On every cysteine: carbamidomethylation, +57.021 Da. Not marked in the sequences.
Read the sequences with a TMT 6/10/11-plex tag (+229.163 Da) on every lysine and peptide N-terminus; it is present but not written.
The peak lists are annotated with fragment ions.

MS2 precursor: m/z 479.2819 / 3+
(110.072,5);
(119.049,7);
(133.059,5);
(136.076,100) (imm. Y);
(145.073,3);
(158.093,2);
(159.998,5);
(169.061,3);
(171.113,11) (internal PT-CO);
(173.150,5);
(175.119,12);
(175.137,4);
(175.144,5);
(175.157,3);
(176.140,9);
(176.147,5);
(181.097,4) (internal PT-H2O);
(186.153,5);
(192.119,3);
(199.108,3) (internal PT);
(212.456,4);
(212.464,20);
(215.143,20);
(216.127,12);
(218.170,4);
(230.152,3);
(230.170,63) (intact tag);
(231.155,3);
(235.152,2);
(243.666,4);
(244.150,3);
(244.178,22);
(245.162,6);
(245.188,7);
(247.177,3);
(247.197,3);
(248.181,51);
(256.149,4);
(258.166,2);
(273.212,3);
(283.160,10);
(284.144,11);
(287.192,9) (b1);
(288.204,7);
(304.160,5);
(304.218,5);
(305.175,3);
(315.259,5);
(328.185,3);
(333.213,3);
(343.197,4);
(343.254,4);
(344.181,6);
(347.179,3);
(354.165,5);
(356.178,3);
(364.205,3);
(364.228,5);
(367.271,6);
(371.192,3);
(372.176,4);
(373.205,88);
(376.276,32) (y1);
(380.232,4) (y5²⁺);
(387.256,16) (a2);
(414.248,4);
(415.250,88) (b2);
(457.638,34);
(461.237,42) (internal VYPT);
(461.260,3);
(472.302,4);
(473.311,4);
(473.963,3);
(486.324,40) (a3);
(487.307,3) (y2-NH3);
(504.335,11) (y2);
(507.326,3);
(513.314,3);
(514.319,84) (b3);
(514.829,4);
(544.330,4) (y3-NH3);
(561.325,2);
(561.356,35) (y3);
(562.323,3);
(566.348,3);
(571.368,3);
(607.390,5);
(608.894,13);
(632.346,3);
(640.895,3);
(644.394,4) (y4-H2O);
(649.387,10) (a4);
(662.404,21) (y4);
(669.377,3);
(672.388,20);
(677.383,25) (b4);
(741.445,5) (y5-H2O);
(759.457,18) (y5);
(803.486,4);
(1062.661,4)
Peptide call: GQVYPTGQK (confidence 0.99)
Modifications: only the fixed ones
Formula: C59[13C]8H108N14[15N]2O18
Calculated monoisotopic mass: 1434.8237 Da
Error: +0.1 ppm
Explained intensity: 53%
Backbone bonds with an ion: 8 of 8
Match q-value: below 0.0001
Species: Synechococcus elongatus
Measured neutral mass: 1434.824 Da
Order not shown by the fragments: none

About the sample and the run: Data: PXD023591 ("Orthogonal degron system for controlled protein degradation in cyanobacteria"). Taxon: Synechococcus elongatus PCC 7942 = FACHB-805. enzyme=trypsin.